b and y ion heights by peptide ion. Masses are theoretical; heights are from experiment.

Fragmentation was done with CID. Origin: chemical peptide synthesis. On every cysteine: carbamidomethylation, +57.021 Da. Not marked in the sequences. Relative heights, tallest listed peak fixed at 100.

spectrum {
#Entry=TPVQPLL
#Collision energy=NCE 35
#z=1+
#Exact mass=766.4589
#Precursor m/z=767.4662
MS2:
> 245.186 <3> y2
> 298.176 <10> b3
> 342.239 <23> y3
> 426.235 <100> b4
> 470.297 <11> y4
> 523.287 <4> b5
> 636.372 <41> b6
> 666.419 <9> y6
}

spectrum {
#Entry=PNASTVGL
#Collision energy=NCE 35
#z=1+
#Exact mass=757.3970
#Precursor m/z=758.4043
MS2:
> 283.140 <22> b3
> 370.172 <22> b4
> 471.220 <16> b5
> 476.271 <3> y5
> 547.309 <8> y6
> 570.288 <100> b6
> 627.310 <12> b7
}

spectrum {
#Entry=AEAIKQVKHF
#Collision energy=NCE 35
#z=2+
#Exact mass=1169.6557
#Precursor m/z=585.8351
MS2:
> 201.087 <19> b2
> 257.155 <9> b5++
> 272.124 <36> b3
> 303.145 <96> y2
> 385.208 <15> b4
> 393.735 <4> y6++
> 431.240 <11> y3
> 450.277 <6> y7++
> 485.795 <100> y8++
> 503.296 <57> b9++
> 513.303 <15> b5
> 530.309 <9> y4
> 550.317 <11> y9++
> 641.362 <36> b6
> 658.367 <19> y5
> 740.430 <55> b7
> 786.462 <49> y6
> 868.525 <68> b8
> 899.546 <9> y7
> 970.583 <9> y8
> 1005.584 <4> b9
}